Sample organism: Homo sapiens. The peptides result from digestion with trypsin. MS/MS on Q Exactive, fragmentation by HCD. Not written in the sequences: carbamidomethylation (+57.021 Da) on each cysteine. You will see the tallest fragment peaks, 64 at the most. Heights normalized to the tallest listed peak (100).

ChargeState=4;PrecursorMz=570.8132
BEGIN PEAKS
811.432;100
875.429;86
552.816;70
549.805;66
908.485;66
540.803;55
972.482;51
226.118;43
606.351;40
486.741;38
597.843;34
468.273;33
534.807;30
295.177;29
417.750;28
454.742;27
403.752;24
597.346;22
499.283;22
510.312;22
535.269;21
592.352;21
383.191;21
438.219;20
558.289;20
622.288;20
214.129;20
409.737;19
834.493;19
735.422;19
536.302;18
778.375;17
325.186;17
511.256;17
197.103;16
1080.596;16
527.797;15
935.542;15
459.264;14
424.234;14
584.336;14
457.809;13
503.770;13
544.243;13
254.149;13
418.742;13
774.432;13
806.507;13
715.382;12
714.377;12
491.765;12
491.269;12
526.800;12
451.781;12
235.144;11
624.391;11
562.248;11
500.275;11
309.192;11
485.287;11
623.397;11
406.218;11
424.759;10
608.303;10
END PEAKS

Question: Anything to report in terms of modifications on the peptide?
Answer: Yes. Modification list: formylation on K15 and oxidation on M18.

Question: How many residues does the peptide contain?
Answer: The peptide is 20 residues long.

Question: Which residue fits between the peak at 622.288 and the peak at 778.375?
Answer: The distance between the peaks is 156.087, which fits the residue mass of lysine (K) with formylation, 156.090.

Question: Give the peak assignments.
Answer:
| m/z | ion |
|---|---|
| 811.43 | y7-CH4SO |
| 875.43 | y7 |
| 549.81 | b10 2+ |
| 908.49 | y8-CH4SO |
| 540.80 | b10-H2O 2+ |
| 972.48 | y8 |
| 226.12 | PQ internal |
| 606.35 | b11 2+ |
| 486.74 | y8 2+ |
| 295.18 | b6-H2O 2+ |
| 417.75 | b8 2+ |
| 454.74 | y8-CH4SO 2+ |
| 597.35 | b11-H2O 2+ |
| 499.28 | b9 2+ |
| 510.31 | b5 |
| 535.27 | y9 2+ |
| 383.19 | PK[Formyl]E internal |
| 438.22 | y7 2+ |
| 558.29 | y5-CH4SO |
| 622.29 | y5 |
| 214.13 | b2 |
| 834.49 | b8 |
| 735.42 | b7 |
| 778.38 | y6 |
| 325.19 | PQV internal |
| 197.10 | b2-NH3 |
| 1080.60 | b10-H2O |
| 254.15 | PK[Formyl] internal |
| 714.38 | y6-CH4SO |
| 406.22 | y7-CH4SO 2+ |
| 608.30 | PPK[Formyl]EQ internal |

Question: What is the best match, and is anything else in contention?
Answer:
#1 GRPKAPQVYTIPPPK[Formyl]EQM[Oxidation]AK - 90%

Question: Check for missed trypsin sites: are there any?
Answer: 1, after K4.

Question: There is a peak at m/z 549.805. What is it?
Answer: The ion at m/z 549.805 is b10 2+, corresponding to the first 10 residues (GRPKAPQVYT), charge 2+.